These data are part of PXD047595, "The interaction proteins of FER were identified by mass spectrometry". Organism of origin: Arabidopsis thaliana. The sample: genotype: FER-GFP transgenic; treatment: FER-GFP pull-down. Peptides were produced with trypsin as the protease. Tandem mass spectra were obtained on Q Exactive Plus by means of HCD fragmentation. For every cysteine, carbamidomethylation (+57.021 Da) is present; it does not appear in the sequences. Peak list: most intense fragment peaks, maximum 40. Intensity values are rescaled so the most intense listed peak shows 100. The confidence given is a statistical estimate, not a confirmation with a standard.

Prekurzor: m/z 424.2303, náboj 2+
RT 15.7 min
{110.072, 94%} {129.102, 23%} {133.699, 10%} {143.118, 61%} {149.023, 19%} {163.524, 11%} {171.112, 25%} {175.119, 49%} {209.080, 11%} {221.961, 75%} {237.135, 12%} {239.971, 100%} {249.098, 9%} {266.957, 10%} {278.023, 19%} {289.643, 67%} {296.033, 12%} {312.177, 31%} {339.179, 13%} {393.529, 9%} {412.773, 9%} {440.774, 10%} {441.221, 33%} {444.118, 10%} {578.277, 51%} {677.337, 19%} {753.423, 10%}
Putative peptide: AVVHEHR
How sure: 0.98
Mods: none
Share of listed intensity explained: 57%
Cleavages seen: 5 of 6
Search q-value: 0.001
Observed mass: 846.446 Da
Residues whose order the peaks leave open: A1-V2
Assignments: H immonium at 110.072; a2 at 143.118; b2 at 171.112; y1 at 175.119; internal VH at 237.135; y4 2+ at 289.643; y2 at 312.177; y5 2+ at 339.179; y3 at 441.221; y4 at 578.277; y5 at 677.337